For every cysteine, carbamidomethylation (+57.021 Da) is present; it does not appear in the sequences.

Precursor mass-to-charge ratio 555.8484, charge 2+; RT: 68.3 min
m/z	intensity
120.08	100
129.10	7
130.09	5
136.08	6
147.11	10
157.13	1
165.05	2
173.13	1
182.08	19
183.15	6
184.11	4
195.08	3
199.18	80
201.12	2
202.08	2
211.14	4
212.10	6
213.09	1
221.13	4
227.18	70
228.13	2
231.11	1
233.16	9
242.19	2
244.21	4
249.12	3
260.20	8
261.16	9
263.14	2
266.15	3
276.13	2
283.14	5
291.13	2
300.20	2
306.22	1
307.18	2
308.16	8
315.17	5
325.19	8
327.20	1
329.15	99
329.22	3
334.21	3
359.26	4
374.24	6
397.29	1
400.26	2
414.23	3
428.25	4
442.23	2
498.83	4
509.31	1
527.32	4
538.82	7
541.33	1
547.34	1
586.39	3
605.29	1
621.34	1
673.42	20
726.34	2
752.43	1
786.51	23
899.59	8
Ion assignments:
- 147.11: y1 +K
- 260.20: y2 +L
- 359.26: y3 +V
- 586.39: y5 +NI
- 673.42: y6 +S
- 786.51: y7 +L
- 899.59: y8 +L
- 498.83: y9++ +P
- 212.10: b2 +NP
- 325.19: b3 +L
- 752.43: b7
- 129.10: y1-H2O
- 130.09: y1-NH3
- 242.19: y2-H2O
- 195.08: b2-NH3
- 307.18: b3-H2O
- 308.16: b3-NH3
- 621.34: b6-H2O
- 184.11: a2
Best match: NPLLSNIVLK
Reliability: secure
Matched intensity: 21% | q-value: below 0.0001

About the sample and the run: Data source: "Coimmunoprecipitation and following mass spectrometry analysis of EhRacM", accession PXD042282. The sample was sourced from Entamoeba histolytica HM-1:IMSS. Proteins were subjected to digestion with trypsin. Mass spectrometer used: Orbitrap Fusion Lumos.